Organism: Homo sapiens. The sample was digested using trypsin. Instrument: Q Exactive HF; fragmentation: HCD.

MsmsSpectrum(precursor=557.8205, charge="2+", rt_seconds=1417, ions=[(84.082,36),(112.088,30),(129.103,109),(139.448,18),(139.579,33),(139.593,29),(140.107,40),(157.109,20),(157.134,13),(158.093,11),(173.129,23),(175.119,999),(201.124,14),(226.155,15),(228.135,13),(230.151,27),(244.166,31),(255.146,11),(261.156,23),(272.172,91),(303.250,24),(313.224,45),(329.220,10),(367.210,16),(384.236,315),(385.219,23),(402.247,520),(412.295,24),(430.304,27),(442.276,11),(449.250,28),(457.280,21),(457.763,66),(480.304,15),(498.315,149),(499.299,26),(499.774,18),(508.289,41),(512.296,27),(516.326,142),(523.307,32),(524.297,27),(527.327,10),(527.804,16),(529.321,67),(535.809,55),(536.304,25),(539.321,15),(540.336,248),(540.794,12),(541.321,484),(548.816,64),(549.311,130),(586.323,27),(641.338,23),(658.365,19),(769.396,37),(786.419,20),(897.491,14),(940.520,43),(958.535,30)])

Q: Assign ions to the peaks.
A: y(1) = 175.119, y(4) = 529.321, y(5) = 658.365, y(6) = 786.419, y(7) 2+ = 457.763, y(8) 2+ = 508.289, b(2) = 201.124, b(3) = 329.220, b(4) = 457.280, b(5) = 586.323, b(8) = 940.520, y(1)-H2O = 157.109, y(1)-NH3 = 158.093, y(4)-NH3 = 512.296, y(5)-NH3 = 641.338, y(6)-NH3 = 769.396, y(7)-NH3 = 897.491, y(7)-NH3 2+ = 449.250, y(8)-NH3 2+ = 499.774, a(2) = 173.129, prec-H2O 2+ = 548.816, prec-NH3 2+ = 549.311, immonium K-NH3 = 84.082, immonium R-NH3 = 112.088

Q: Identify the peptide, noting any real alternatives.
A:
1. VTKQEPTRR (high)

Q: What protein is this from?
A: High mobility group nucleosome-binding domain-containing protein 3 (HMGN3, Q15651), residues 18 to 26.

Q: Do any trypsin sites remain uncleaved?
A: After K3 and R8; 2 in total.

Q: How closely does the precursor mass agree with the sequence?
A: m/z calculated: 557.8200. Resulting error: +0.9 ppm.

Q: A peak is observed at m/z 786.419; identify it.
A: m/z 786.419 is assigned as y(6), that is, the last 6 residues (QEPTRR), charge 1+.